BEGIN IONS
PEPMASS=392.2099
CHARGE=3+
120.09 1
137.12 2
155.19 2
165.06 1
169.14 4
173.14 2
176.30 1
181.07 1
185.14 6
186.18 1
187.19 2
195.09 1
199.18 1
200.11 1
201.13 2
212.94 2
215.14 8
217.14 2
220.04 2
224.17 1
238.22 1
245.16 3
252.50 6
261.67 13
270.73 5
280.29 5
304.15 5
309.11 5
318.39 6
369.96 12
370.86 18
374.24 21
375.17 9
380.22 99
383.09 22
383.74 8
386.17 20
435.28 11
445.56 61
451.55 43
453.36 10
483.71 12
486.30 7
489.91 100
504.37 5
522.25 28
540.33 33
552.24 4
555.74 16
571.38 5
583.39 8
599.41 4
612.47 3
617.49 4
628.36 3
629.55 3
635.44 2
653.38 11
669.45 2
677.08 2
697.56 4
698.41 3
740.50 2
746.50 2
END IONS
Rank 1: R[Label:13C(6)15N(4)]LMEISSYR[Label:13C(6)15N(4)]
Confidence: 0.99
Formula: C37[13C]12H83N7[15N]8O15S | Theoretical neutral mass: 1173.6079 Da | Explained intensity: 25% | Backbone bonds with an ion: 6 of 8 | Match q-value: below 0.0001 | Source protein: Small ribosomal subunit protein uS13 (rpsM, A6QJ68) | Position in protein: 79-87 | Organism: Staphylococcus aureus | Neutral mass: 1173.608 Da | Residues whose order the peaks leave open: R1-L2, S7-Y8
Ions assigned: y_1 (185.14), y_4²⁺ or b_4-H2O²⁺ (261.67), b_4²⁺ (270.73), b_2 (280.29), b_6²⁺ (370.86), y_6²⁺ (383.09), prec-H2O³⁺ (386.17), y_3 (435.28), y_4 (522.25), b_4 (540.33), b_5 (653.38), b_6 (740.50)

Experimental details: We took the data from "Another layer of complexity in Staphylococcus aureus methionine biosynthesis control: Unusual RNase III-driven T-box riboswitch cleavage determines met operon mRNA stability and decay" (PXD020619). Source species: Staphylococcus aureus subsp. aureus str. Newman. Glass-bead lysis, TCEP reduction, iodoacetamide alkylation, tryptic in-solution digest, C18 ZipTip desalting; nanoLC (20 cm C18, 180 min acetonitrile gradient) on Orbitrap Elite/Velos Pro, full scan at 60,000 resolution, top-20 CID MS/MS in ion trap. Cleavage enzyme: trypsin. MS2 resolution: low (0.5 m/z tolerance).